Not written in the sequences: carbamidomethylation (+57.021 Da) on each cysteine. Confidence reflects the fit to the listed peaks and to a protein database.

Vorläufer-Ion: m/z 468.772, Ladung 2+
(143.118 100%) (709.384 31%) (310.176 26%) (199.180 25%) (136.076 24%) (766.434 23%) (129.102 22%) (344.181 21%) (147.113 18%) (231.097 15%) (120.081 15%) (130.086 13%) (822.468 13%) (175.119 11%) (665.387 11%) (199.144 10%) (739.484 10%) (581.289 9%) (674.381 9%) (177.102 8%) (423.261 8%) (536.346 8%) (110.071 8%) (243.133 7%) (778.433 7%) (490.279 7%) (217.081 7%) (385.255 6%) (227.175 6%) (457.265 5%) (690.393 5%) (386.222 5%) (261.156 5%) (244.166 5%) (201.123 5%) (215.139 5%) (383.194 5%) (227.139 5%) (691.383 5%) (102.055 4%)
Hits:
1. SAIEIYLK	good
Mods: none; Elemental formula: C44H73N9O13; Matched intensity: 22%; Cleavages seen: 4 of 7; From protein: N-alpha-acetyltransferase 16, NatA auxiliary subunit (Naa16, Q9DBB4); Residues: 560-567; Taxon: Mus musculus; Measured neutral mass: 935.529 Da
Annotated peaks:
  102.055 E immonium
  129.102 y1-18
  130.086 y1-17
  136.076 Y immonium
  147.113 y1
  244.166 a3
  383.194 b4-18
  423.261 y3
  536.346 y4
  665.387 y5

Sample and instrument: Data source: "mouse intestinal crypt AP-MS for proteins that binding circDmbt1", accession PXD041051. The sample was taken from Mus musculus. This study looks for mouse intestinal crypt proteins that bind the circular RNA circDmbt1. Crypt protein extracts were pulled down with a biotin-labelled circDmbt1 probe or a control probe and analysed by mass spectrometry. Recorded for this sample: material: intestinal crypt protein extract; treatment: circDmbt1 RNA probe pull-down; extract: biotin RNA probe pull-down eluate. Digestion of the proteins employed trypsin. Instrument used: Q Exactive. Fragmentation used: HCD.